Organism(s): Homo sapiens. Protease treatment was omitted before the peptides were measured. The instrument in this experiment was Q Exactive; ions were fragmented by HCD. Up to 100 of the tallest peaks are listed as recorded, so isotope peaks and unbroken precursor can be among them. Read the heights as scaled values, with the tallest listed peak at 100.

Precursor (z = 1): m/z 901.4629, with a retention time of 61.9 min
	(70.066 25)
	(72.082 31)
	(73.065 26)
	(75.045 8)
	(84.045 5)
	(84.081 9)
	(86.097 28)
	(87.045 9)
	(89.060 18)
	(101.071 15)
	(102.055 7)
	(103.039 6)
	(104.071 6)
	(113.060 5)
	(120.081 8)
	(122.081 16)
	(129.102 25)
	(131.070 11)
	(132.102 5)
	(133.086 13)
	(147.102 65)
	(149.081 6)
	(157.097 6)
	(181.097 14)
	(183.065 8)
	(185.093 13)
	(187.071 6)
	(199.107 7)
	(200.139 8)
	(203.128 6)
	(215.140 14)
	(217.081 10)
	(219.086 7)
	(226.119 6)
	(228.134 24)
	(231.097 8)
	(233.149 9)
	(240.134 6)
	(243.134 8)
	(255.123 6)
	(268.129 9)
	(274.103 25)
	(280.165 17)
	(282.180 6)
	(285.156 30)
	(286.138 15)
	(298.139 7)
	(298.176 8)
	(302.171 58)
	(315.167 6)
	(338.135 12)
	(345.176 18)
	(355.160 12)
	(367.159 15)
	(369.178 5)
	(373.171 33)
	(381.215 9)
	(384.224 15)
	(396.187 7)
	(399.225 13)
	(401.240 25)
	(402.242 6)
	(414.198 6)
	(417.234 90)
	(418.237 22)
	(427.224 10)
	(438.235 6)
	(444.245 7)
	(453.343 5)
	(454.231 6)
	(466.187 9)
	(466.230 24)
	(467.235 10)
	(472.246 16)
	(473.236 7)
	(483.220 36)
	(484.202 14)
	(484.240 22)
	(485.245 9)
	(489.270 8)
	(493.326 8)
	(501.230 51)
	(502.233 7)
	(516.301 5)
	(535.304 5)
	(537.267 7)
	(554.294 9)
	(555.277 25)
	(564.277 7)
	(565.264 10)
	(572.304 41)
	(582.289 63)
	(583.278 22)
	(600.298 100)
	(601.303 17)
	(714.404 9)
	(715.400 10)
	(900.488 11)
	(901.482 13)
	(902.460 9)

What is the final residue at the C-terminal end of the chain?
Valine, written V.

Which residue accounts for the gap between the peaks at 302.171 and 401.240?
The separation is 99.069, consistent with valine (V) at residue mass 99.068.

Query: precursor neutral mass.
First m/z − 1.00728, then × 1: 900.456 Da.

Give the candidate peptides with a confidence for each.
- SEGVQVPSV, probability 99%

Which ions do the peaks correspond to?
| m/z | ion |
|---|---|
| 600.298 | b(6)+ |
| 582.289 | b(6)-H2O+ |
| 302.171 | y(3)+ |
| 501.230 | b(5)+ |
| 572.304 | a(6)+ |
| 483.220 | b(5)-H2O+ |
| 373.171 | b(4)+ |
| 72.082 | V immonium |
| 285.156 | internal GVQ |
| 401.240 | y(4)+ |
| 70.066 | P immonium |
| 274.103 | b(3)+ |
| 345.176 | a(4)+ |
| 601.303 | b(6)+ iso1 |
| 101.071 | Q immonium |
| 286.138 | internal EGV |
| 384.224 | internal GVQV |
| 484.202 | b(5)-NH3+ |
| 355.160 | b(4)-H2O+ |
| 217.081 | b(2)+ |
| 268.129 | internal EGV-H2O |
| 473.236 | a(5)+ |
| 502.233 | b(5)+ iso1 |
| 102.055 | E immonium |
| 414.198 | internal EGVQ |
| 402.242 | y(4)+ iso1 |
| 84.045 | E-H2O immonium |

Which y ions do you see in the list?
y3 and y4.

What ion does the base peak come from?
m/z 600.298 is identified as b(6)+, representing the first 6 residues (SEGVQV), charge 1+.